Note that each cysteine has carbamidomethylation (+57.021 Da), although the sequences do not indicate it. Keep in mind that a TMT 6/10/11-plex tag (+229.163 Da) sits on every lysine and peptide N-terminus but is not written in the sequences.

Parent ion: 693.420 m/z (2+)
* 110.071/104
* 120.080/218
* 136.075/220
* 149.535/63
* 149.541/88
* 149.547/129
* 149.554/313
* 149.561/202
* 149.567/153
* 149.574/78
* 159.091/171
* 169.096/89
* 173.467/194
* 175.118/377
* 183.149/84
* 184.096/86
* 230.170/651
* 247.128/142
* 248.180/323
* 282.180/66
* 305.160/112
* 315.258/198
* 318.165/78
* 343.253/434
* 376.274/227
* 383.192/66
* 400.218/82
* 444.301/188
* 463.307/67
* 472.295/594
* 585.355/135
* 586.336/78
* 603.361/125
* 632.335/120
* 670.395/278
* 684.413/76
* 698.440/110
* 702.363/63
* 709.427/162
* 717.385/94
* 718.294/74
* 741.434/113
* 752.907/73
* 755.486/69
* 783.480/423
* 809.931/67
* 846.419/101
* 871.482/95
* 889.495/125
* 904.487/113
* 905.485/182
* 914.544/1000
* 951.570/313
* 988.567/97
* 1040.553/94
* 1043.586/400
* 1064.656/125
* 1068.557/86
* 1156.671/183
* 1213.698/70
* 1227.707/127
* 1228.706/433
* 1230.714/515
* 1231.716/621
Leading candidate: LEPTLPALFR
Match confidence: almost certain, 99%
Modifications: only the fixed ones | Chemical formula: C63[13C]4H109N14[15N]O16 | Explained intensity: 46% | Backbone bonds with an ion: 7 of 9 | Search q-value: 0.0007 | Protein match: CID domain-containing protein (CTHT_0061280, G0SF97) | Residues: 132-141 | Organism: Chaetomium thermophilum | Residues whose order the peaks leave open: P3-T4, P6-A7
Identified fragments: 120.080 (Imm-F) | 175.118 (y1) | 230.170 (whole tag) | 282.180 (int(LPA)) | 305.160 (y2-NH3) | 315.258 (a1) | 343.253 (b1) | 444.301 (a2) | 472.295 (b2) | 586.336 (y5-NH3) | 603.361 (y5) | 670.395 (b4) | 684.413 (p-H2O++) | 755.486 (a5) | 783.480 (b5) | 914.544 (y8) | 951.570 (b7) | 1043.586 (y9) | 1064.656 (b8)

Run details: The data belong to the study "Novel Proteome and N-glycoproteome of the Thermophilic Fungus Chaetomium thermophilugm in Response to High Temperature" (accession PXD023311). The material is from Thermochaetoides thermophila. Enzyme: trypsin. Instrument = Q Exactive Plus; fragmentation = HCD.